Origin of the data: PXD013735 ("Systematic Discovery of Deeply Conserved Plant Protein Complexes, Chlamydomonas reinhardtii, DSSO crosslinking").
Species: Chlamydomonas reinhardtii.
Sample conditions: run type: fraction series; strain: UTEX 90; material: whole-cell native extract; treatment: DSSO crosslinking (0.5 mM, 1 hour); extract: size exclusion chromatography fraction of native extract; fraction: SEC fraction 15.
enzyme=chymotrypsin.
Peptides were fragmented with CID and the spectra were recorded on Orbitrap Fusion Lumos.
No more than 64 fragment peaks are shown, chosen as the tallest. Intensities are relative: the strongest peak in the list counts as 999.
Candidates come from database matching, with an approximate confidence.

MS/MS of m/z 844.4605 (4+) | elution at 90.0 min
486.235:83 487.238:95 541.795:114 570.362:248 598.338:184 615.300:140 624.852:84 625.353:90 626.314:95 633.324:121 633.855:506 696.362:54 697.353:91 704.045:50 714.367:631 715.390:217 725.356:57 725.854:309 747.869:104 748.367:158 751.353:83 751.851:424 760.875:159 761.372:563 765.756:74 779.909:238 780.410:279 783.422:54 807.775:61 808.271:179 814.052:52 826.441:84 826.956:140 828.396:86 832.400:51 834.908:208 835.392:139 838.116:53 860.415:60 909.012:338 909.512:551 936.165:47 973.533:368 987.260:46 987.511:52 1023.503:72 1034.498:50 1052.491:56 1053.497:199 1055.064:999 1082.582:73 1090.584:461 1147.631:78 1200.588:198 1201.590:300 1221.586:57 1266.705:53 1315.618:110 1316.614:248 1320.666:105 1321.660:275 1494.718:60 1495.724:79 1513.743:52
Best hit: KASIGIPGTADALAYEPVQGAIAVSTSDGKVKIF
Match probability: 60%
Could also be: none close
Explained peaks:
486.235 83 ?
487.238 95 ?
541.795 114 b12 2+
570.362 248 b6
598.338 184 b13 2+
615.300 140 ?
624.852 84 b14-H2O 2+
625.353 90 b14-H2O 2+ isotope
626.314 95 ?
633.324 121 ?
633.855 506 b14 2+
696.362 54 ?
697.353 91 ?
704.045 50 ?
714.367 631 ?
715.390 217 b15 2+
725.356 57 ?
725.854 309 ?
747.869 104 ?
748.367 158 ?
751.353 83 ?
751.851 424 ?
760.875 159 ?
761.372 563 ?
765.756 74 ?
779.909 238 b16 2+
780.410 279 b16 2+ isotope
783.422 54 ?
807.775 61 ?
808.271 179 ?
814.052 52 ?
826.441 84 ?
826.956 140 ?
828.396 86 ?
832.400 51 ?
834.908 208 ?
835.392 139 ?
838.116 53 ?
860.415 60 ?
909.012 338 y18 2+
909.512 551 y18 2+ isotope
936.165 47 ?
973.533 368 y19 2+
987.260 46 ?
987.511 52 ?
1023.503 72 ?
1034.498 50 ?
1052.491 56 ?
1053.497 199 ?
1055.064 999 y20 2+
1082.582 73 b12
1090.584 461 y21 2+
1147.631 78 b24 2+
1200.588 198 ?
1201.590 300 ?
1221.586 57 ?
1266.705 53 b14
1315.618 110 ?
1316.614 248 ?
1320.666 105 ?
1321.660 275 ?
1494.718 60 ?
1495.724 79 ?
1513.743 52 ?